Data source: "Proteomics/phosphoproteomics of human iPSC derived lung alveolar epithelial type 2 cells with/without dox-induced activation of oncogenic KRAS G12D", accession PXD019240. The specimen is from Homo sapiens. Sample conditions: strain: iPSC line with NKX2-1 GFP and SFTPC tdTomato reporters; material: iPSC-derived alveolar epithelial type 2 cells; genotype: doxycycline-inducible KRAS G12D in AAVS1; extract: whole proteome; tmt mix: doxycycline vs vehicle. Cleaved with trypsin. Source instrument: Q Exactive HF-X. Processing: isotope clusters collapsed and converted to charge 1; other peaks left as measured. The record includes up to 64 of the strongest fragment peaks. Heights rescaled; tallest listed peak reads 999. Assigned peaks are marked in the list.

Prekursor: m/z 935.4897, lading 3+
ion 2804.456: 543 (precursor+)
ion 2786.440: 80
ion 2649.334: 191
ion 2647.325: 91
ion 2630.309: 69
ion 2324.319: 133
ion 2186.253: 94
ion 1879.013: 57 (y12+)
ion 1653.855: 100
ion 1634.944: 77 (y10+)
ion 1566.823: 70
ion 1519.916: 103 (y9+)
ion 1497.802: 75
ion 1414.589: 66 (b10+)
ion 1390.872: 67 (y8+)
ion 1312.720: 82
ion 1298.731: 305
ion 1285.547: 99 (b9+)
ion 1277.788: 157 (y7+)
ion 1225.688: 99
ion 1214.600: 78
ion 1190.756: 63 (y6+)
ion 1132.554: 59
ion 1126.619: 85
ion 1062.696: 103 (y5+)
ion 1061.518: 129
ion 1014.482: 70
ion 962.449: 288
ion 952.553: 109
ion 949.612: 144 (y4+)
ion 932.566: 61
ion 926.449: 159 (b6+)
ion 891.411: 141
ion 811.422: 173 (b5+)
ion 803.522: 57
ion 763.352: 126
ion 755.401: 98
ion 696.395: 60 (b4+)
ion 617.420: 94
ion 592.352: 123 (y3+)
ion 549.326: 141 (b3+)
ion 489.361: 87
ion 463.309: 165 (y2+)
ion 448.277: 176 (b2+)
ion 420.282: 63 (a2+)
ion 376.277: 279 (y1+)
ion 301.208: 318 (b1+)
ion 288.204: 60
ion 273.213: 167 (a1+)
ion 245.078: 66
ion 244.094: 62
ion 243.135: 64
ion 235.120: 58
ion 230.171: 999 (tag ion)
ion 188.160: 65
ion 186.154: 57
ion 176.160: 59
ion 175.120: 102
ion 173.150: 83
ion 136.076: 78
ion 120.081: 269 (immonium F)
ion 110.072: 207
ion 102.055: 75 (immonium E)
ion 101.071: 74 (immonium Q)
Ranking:
#1 [TMT6plex]-AFTFDDEDDELSQLK[TMT6plex]ESK[TMT6plex]: 99%
PTMs: a TMT 6/10/11-plex tag on the N-terminus, a TMT 6/10/11-plex tag on K15 and a TMT 6/10/11-plex tag on K18 | Explained intensity: 55% | Neutral mass: 2803.447 Da | Order taken from the database: E7-D8